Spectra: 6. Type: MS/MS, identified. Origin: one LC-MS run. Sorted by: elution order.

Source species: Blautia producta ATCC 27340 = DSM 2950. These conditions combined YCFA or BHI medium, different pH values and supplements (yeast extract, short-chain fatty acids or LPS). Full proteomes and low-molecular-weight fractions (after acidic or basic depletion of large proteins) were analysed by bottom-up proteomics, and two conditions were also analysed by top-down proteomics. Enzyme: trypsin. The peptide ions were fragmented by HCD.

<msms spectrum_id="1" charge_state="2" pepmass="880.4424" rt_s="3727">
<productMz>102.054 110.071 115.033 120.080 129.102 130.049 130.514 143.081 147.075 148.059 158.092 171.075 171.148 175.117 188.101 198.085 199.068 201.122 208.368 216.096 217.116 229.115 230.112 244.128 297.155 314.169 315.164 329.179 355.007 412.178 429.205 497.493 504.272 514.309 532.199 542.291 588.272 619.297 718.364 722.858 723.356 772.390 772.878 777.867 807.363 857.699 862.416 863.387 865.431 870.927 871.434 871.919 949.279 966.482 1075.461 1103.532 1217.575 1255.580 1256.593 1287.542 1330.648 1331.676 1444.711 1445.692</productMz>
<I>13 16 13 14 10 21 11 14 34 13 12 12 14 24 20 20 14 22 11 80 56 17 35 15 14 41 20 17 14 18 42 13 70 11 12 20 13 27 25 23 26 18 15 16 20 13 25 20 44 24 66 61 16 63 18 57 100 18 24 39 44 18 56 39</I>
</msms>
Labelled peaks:
y1 +R: 175.117
y4 +ESL: 504.272
y5 +D: 619.297
y6 +V: 718.364
y7 +F: 865.431
y8 +T: 966.482
y9 +H: 1103.532
y10 +N: 1217.575
y11 +I: 1330.648
y12 +N: 1444.711
y12(2+): 722.858
y13(2+) +V: 772.390
b2 +NT: 216.096
b3 +V: 315.164
b4 +N: 429.205
b5 +I: 542.291
b11: 1255.580
y1-NH3: 158.092
b2-H2O: 198.085
b2-NH3: 199.068
b3-H2O: 297.155
b4-NH3: 412.178
a2: 188.101
precursor-H2O(2+): 870.927
precursor-NH3(2+): 871.434
TV internal: 201.122
immonium E: 102.054
immonium H: 110.071
immonium F: 120.080
y12(2+) 13C: 723.356
b11 13C: 1256.593
Hits:
  NTVNINHTFVDESLR selected as M+1, secure
Backbone bonds with an ion: 11 of 14
Taxon: Blautia producta

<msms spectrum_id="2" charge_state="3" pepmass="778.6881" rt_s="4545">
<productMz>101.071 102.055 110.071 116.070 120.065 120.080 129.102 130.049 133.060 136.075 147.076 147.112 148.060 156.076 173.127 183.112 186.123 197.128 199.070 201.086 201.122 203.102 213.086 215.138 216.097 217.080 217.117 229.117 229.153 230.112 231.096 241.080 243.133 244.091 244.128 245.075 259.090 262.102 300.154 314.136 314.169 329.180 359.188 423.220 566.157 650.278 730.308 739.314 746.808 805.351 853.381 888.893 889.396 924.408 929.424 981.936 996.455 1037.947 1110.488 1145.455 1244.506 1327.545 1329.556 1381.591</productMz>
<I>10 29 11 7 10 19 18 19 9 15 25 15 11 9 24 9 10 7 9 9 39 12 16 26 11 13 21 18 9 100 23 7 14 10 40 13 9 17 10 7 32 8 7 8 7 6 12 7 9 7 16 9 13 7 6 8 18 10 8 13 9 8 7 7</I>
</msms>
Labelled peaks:
y1 +K: 147.112
y3 +FE: 423.220
y9: 1145.455
y10 +V: 1244.506
y11 +H: 1381.591
y14(2+) +PVQ: 853.381
y15(2+) +A: 888.893
y16(2+) +A: 924.408
y17(2+) +D: 981.936
y19(2+) +EQ: 1110.488
b2 +LE: 243.133
y1-H2O: 129.102
y12-NH3(2+): 746.808
b16-H2O(2+): 889.396
a2: 215.138
immonium Q: 101.071
immonium E: 102.055
immonium H: 110.071
immonium F: 120.080
Hits:
  LEQDAAPVQHVSEEDFDFEK selected as M+1, probable
Backbone bonds with an ion: 11 of 19
Taxon: Blautia producta

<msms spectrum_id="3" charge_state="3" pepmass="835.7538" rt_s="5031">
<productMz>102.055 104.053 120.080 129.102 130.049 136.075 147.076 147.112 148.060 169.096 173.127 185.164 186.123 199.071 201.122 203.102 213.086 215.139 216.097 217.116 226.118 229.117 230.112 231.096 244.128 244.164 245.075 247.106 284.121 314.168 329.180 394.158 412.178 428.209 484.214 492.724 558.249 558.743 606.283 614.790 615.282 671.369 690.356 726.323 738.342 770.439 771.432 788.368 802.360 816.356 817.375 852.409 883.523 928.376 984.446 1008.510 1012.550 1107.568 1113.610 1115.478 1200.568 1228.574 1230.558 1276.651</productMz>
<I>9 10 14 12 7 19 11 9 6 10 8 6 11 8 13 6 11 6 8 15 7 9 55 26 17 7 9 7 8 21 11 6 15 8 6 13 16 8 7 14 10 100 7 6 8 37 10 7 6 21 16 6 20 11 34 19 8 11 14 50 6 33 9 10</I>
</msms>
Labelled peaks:
y1 +K: 147.112
y6: 671.369
y7 +V: 770.439
y8 +I: 883.523
y9 +E: 1012.550
y10 +T: 1113.610
b8: 816.356
b10 +PA: 984.446
b10(2+): 492.724
b11 +M: 1115.478
b11(2+): 558.249
b12 +I: 1228.574
b12(2+): 614.790
y1-H2O: 129.102
b10-NH3(2+): 484.214
b12-NH3(2+): 606.283
b14-NH3(2+): 738.342
b15-H2O(2+): 802.360
a12: 1200.568
PA internal: 169.096
TE-CO internal: 203.102
TE-H2O internal: 213.086
NT internal: 216.097
TE internal: 231.096
PGE internal: 284.121
YTE internal: 394.158
PGEQ internal: 412.178
GEQI internal: 428.209
immonium E: 102.055
immonium M: 104.053
immonium Y: 136.075
Hits:
  RGNTGDNTPAMIYTEIVPGEQIK selected as M+1, probable
Backbone bonds with an ion: 10 of 22
Taxon: Blautia producta

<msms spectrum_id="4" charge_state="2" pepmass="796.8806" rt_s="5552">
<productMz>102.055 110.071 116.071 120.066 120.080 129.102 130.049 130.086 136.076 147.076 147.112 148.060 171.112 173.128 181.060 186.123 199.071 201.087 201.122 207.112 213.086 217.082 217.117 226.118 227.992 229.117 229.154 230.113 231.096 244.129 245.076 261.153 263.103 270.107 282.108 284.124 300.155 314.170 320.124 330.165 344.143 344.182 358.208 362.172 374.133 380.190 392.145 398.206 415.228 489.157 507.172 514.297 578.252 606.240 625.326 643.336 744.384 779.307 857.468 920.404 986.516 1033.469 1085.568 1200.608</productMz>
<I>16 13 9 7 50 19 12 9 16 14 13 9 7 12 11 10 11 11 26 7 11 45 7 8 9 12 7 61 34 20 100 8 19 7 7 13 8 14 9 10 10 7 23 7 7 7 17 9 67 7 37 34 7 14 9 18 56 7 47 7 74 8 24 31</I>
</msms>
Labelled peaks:
y1 +K: 147.112
y2 +N: 261.153
y3 +P: 358.208
y4 +G: 415.228
y5 +V: 514.297
y6 +E: 643.336
y7 +T: 744.384
y8 +L: 857.468
y9 +E: 986.516
y10 +V: 1085.568
y11 +D: 1200.608
b2 +DE: 245.076
b3 +F: 392.145
b4 +D: 507.172
b5 +V: 606.240
y1-H2O: 129.102
y1-NH3: 130.086
y2-NH3: 244.129
y4-NH3: 398.206
y6-H2O: 625.326
b3-H2O: 374.133
b4-H2O: 489.157
a2: 217.082
VE-CO internal: 201.122
TE-H2O internal: 213.086
VE internal: 229.117
TE internal: 231.096
FD internal: 263.103
TEV internal: 330.165
DVE internal: 344.143
ELT internal: 344.182
FDV internal: 362.172
immonium E: 102.055
immonium F: 120.080
Hits:
  DEFDVELTEVGPNK selected as M+1, secure
Backbone bonds with an ion: 12 of 13
Taxon: Blautia producta

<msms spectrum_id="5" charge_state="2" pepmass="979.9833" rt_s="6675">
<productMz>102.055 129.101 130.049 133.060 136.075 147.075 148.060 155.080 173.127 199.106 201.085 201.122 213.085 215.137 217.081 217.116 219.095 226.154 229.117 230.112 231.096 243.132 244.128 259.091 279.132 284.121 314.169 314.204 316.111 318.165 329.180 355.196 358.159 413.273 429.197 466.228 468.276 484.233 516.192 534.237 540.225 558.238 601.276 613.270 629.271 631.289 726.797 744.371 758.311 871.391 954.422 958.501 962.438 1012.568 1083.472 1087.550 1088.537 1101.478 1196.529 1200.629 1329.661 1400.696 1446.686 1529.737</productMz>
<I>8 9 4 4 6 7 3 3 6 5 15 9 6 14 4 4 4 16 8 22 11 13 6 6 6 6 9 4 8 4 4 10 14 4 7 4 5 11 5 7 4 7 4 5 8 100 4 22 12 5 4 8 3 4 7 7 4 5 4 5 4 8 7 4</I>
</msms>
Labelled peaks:
y1 +E: 148.060
y4 +KEE: 534.237
y5 +P: 631.289
y6 +L: 744.371
y8 +TL: 958.501
y9 +E: 1087.550
y10 +L: 1200.629
y11 +E: 1329.661
y12 +A: 1400.696
y13 +E: 1529.737
b2 +LE: 243.132
b3 +D: 358.159
b4 +A: 429.197
b5 +E: 558.238
b6 +A: 629.271
b7 +E: 758.311
b8 +L: 871.391
b10 +ET: 1101.478
y1-H2O: 130.049
y2-H2O: 259.091
y5-H2O: 613.270
b5-H2O: 540.225
b10-H2O: 1083.472
a2: 215.137
a6: 601.276
AE internal: 201.085
ET-H2O internal: 213.085
PK internal: 226.154
ET internal: 231.096
AEL internal: 314.169
EDA internal: 316.111
PKE internal: 355.196
LPKE internal: 468.276
PKEE internal: 484.233
immonium E: 102.055
Hits:
  LEDAEAELETLLPKEEE selected as M+1, secure
Backbone bonds with an ion: 13 of 16
Taxon: Blautia producta

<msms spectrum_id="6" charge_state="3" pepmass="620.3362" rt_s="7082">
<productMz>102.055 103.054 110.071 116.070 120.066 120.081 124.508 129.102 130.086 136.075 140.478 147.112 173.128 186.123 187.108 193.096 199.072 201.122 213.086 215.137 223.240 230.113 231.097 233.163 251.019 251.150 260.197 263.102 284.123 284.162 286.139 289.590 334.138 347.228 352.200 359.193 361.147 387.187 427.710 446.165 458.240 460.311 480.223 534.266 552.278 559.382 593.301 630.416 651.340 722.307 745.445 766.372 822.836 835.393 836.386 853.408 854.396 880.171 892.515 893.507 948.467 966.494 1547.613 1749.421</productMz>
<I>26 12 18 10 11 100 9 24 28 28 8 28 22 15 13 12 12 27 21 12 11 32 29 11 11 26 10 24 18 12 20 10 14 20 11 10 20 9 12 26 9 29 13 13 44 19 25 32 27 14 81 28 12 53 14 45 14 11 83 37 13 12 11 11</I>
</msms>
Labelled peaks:
y1 +K: 147.112
y2 +L: 260.197
y3 +S: 347.228
y4 +L: 460.311
y5 +V: 559.382
y6 +A: 630.416
y7 +D: 745.445
y8 +F: 892.515
b2 +IH: 251.150
b3 +T: 352.200
b5 +EA: 552.278
b6 +V: 651.340
b7 +D: 766.372
b8 +S: 853.408
b9 +L: 966.494
y1-H2O: 129.102
y1-NH3: 130.086
b5-H2O: 534.266
b8-H2O: 835.393
b9-H2O: 948.467
SL-CO internal: 173.128
SL internal: 201.122
TE-H2O internal: 213.086
TE internal: 231.097
FD internal: 263.102
AVD internal: 286.139
FDA internal: 334.138
immonium E: 102.055
immonium H: 110.071
immonium F: 120.081
Hits:
  IHTEAVDSLFDAVLSLK selected as M+1, secure
Backbone bonds with an ion: 14 of 16
Taxon: Blautia producta